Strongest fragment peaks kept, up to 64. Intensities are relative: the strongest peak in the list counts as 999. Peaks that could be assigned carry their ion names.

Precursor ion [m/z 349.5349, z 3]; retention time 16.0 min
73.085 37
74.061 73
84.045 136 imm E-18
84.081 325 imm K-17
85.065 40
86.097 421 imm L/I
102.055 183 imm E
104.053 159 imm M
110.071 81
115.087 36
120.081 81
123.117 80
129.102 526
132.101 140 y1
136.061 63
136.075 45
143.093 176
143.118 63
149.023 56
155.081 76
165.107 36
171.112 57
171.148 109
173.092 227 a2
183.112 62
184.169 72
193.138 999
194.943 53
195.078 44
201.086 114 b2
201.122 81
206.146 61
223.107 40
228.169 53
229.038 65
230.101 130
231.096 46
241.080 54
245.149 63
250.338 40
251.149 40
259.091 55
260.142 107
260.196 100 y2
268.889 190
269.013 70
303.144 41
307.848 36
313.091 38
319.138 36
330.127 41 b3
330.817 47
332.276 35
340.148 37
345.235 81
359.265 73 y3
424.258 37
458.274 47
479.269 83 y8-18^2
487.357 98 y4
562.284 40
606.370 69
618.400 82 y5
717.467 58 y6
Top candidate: AEEVMKVKL (confident, 99%)
Modifications: none; Formula: C46H83N11O14S; Theoretical neutral mass: 1045.5842 Da; Share of listed intensity explained: 33%; Bond coverage: 7 of 8; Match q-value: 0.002; Residues whose order the peaks leave open: A1-E2

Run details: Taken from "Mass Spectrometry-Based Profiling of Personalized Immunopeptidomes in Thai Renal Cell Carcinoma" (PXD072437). Origin (species): Homo sapiens. Tissue pulverised and lysed; HLA class I complexes immunopurified with W6/32 antibody on Protein G; peptides eluted in 10% acetic acid; offline RP-HPLC into 11 pooled fractions; nano LC-MS/MS on Q Exactive, label-free. Experimental condition: material: kidney tumour tissue; clinical group: renal cell carcinoma; extract: HLA class I immunopeptides (W6/32 immunoprecipitation); fraction: 2. The peptides went into the measurement without being digested by a protease. The instrument in this experiment was Q Exactive HF.